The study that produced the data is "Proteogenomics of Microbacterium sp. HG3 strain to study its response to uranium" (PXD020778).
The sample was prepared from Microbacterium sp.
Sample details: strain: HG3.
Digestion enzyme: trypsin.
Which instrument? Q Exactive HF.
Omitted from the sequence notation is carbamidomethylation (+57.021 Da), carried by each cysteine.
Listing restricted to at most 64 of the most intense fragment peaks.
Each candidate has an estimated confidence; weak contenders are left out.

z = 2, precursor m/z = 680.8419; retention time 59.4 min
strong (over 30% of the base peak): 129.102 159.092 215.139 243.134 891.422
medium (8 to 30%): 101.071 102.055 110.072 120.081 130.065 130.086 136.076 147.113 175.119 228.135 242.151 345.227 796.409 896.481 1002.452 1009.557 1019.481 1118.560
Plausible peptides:
#1 LEVQSWDNLEK	90%
Chemical formula: C60H93N15O21
Mass error: +1.6 ppm
Intensity explained: 78%
Measured neutral mass: 1359.669 Da
Stretches of unproven order: L1-E2, S5-E10
Matched peaks: imm Q (101.07) | imm E (102.06) | y1-H2O (129.10) | y1-NH3 (130.09) | y1 (147.11) | imm W (159.09) | a2 (215.14) | internal-VQ (228.14) | b2 (243.13) | y7 (891.42) | y8-NH3 (1002.45) | y8 (1019.48) | y9 (1118.56)